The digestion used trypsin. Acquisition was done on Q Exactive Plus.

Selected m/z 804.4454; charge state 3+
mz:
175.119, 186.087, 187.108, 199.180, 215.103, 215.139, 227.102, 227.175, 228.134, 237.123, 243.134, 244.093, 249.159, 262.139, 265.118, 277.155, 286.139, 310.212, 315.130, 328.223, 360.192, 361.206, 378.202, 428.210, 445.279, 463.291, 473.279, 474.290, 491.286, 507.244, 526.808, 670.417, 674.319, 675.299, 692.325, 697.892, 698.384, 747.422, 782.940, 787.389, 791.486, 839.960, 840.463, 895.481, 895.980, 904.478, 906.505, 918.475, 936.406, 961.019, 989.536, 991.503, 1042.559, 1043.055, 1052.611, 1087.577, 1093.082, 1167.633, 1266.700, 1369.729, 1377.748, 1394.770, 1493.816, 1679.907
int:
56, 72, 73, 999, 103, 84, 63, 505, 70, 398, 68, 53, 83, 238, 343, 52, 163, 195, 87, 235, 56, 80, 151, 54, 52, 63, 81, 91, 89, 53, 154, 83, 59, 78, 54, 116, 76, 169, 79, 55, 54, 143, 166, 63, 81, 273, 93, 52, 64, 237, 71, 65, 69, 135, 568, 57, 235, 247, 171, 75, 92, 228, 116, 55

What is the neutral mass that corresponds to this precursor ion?
Mass (neutral) 2410.314 Da, computed as (m/z − 1.00728) × 3.

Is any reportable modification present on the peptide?
No, there is none to report.

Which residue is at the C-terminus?
The residue is lysine (K).

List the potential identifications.
#1 LITYLENAVQVDPERPVLVDK | 0.99

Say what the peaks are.
262.139,y2
361.206,y3
474.290,y4
670.417,y6
1052.611,y9
526.808,y9^2+
1167.633,y10
1266.700,y11
1394.770,y12
697.892,y12^2+
1493.816,y13
747.422,y13^2+
782.940,y14^2+
839.960,y15^2+
904.478,y16^2+
961.019,y17^2+
1042.559,y18^2+
1093.082,y19^2+
227.175,b2
328.223,b3
491.286,b4
1377.748,y12-NH3
895.481,y16-H2O^2+
895.980,y16-NH3^2+
310.212,b3-H2O
473.279,b4-H2O
199.180,a2
463.291,a4
186.087,internal NA
187.108,internal VD-CO
215.103,internal VD
215.139,internal IT
227.102,internal PE
228.134,internal VQ
237.123,internal TY-CO
243.134,internal LE
244.093,internal EN
249.159,internal YL-CO
265.118,internal TY
277.155,internal YL
315.130,internal ENA
360.192,internal ITY-H2O
378.202,internal ITY
507.244,internal TYLE
840.463,y15^2+ isotope
1043.055,y18^2+ isotope

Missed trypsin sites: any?
Count: 0.